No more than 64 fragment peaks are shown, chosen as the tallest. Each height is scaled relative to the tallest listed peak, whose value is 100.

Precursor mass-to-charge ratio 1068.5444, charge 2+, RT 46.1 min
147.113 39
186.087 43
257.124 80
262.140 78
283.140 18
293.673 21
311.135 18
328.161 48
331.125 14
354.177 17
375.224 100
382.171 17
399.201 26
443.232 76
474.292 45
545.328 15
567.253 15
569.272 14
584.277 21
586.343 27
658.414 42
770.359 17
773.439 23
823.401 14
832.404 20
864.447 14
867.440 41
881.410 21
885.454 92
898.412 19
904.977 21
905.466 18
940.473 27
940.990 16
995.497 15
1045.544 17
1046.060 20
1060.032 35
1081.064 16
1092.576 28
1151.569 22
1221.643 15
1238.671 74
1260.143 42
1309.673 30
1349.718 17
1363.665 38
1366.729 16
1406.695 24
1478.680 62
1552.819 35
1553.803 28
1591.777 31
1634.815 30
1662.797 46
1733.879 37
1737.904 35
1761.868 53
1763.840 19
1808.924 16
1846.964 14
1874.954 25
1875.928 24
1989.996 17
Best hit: ANAAAGQWQPRPDDLAVLDK
Est. probability: 99%
Modifications: none | Error: -0.8 ppm | Intensity explained: 66% | Bonds covered: 15 of 19 | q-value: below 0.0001 | Organism: Frankia alni | Neutral mass: 2135.074 Da
What each peak is:
147.113 39 y1+
186.087 43 b2+
257.124 80 b3+
262.140 78 y2+
283.140 18 none
293.673 21 none
311.135 18 b4-NH3+
328.161 48 b4+
331.125 14 none
354.177 17 none
375.224 100 y3+
382.171 17 b5-NH3+
399.201 26 b5+
443.232 76 none
474.292 45 y4+
545.328 15 y5+
567.253 15 b7-NH3+
569.272 14 none
584.277 21 b7+
586.343 27 none
658.414 42 y6+
770.359 17 b8+
773.439 23 y7+
823.401 14 b16-NH3++
832.404 20 none
864.447 14 none
867.440 41 none
881.410 21 none
885.454 92 none
898.412 19 b9+
904.977 21 y16++
905.466 18 none
940.473 27 y17++
940.990 16 none
995.497 15 b19++
1045.544 17 none
1046.060 20 none
1060.032 35 precursor-NH3++
1081.064 16 none
1092.576 28 none
1151.569 22 b11+
1221.643 15 y11-NH3+
1238.671 74 y11+
1260.143 42 none
1309.673 30 none
1349.718 17 y12-NH3+
1363.665 38 b13+
1366.729 16 y12+
1406.695 24 none
1478.680 62 b14+
1552.819 35 y13+
1553.803 28 none
1591.777 31 b15+
1634.815 30 none
1662.797 46 b16+
1733.879 37 a17+
1737.904 35 y15+
1761.868 53 b17+
1763.840 19 none
1808.924 16 y16+
1846.964 14 a18+
1874.954 25 b18+
1875.928 24 none
1989.996 17 b19+

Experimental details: Species of origin: Frankia alni ACN14a. Sample conditions: strain: ACN14a. Digestion was done with trypsin. Recorded on Q Exactive.